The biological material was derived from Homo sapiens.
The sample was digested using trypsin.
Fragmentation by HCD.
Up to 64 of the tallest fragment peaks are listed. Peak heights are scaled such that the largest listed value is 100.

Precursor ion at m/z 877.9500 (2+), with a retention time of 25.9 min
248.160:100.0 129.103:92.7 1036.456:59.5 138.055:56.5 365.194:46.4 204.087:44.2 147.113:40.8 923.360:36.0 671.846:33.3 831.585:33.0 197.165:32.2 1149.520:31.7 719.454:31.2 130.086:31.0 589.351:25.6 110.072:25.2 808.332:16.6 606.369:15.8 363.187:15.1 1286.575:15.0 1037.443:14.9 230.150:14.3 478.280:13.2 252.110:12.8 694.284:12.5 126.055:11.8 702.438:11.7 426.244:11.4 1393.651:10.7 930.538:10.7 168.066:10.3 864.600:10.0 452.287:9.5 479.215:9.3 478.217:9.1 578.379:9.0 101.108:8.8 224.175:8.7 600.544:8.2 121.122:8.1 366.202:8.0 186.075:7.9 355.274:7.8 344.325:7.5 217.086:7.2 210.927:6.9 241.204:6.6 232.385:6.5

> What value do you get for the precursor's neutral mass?
It comes to 1753.885 Da, via (m/z − 1.00728) × 2.

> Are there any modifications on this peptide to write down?
Negative.

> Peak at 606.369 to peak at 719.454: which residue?
Spacing 113.085 -> leucine or isoleucine (L/I), residue mass 113.084.

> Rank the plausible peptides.
KLLNHILDNSEDDTK [99%]

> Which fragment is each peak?
248.160 -> y2+ | 129.103 -> y1-H2O+ | 1036.456 -> y9+ | 365.194 -> LNH internal | 147.113 -> y1+ | 923.360 -> y8+ | 1149.520 -> y10+ | 719.454 -> b6+ | 130.086 -> y1-NH3+ | 589.351 -> b5-NH3+ | 110.072 -> imm. H | 808.332 -> y7+ | 606.369 -> b5+ | 363.187 -> y3+ | 1286.575 -> y11+ | 230.150 -> y2-H2O+ | 478.280 -> LLNH internal | 252.110 -> NH internal | 694.284 -> y6+ | 702.438 -> b6-NH3+ | 930.538 -> b8-NH3+ | 452.287 -> b4-NH3+ | 478.217 -> y4+ | 578.379 -> a5+ | 101.108 -> a1+ | 224.175 -> b2-H2O+ | 355.274 -> b3+

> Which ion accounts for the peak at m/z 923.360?
That peak, m/z 923.360, is y8+: the last 8 residues (DNSEDDTK), charge 1+.

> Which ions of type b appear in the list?
b3, b5 and b6.

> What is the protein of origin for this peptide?
Proteasome activator complex subunit 4 (PSME4, Q14997), residues 874 to 888.